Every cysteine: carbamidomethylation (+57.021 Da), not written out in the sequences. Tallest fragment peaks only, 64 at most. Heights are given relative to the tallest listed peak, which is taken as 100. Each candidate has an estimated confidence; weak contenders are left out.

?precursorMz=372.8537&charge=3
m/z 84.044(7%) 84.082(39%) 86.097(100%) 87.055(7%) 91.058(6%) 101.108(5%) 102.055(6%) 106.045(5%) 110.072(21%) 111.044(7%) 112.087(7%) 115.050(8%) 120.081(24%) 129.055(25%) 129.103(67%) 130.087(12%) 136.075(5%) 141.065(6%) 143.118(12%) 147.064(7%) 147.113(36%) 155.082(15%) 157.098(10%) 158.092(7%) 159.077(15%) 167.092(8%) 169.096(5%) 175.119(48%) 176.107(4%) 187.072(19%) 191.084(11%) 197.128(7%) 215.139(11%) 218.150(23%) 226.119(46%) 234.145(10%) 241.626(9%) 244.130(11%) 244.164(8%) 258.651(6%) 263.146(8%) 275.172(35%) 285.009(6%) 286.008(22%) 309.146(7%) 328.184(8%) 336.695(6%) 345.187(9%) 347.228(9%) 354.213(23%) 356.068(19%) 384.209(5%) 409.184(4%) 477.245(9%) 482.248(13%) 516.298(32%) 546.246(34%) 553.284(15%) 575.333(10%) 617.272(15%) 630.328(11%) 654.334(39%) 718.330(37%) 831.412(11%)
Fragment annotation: 175.119 is y1; 409.184 is y3; 546.246 is y4; 617.272 is y5; 309.146 is y5^2+; 718.330 is y6; 831.412 is y7; 157.098 is b2; 158.092 is y1-NH3; 345.187 is y3-CH4SO; 482.248 is y4-CH4SO; 553.284 is y5-CH4SO; 654.334 is y6-CH4SO; 129.103 is a2; 84.044 is imm. E-H2O; 86.097 is imm. L/I; 102.055 is imm. E; 110.072 is imm. H; 112.087 is imm. R-NH3
Rank 1: VGEITAHM[+15.9949]SR
How sure: 99%
Alternatives: nothing close
Modifications: oxidation on M8 | Bonds covered: 7 of 9 | Protein match: Long-chain-fatty-acid--CoA ligase (lcfB1, A0ABY3YSN3) | Measured neutral mass: 1115.539 Da | Order taken from the database: V1-G2, M8-S9

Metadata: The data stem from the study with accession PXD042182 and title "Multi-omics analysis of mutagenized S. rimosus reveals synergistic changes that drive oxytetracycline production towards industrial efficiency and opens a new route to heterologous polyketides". Source organism: Streptomyces rimosus subsp. rimosus. Conditions of this sample: material: cells. Digestion protease: trypsin. Instrument of acquisition: Q Exactive HF. Peaks come from MaxQuant's processed lists, in which most multiply charged fragments are given as 1+.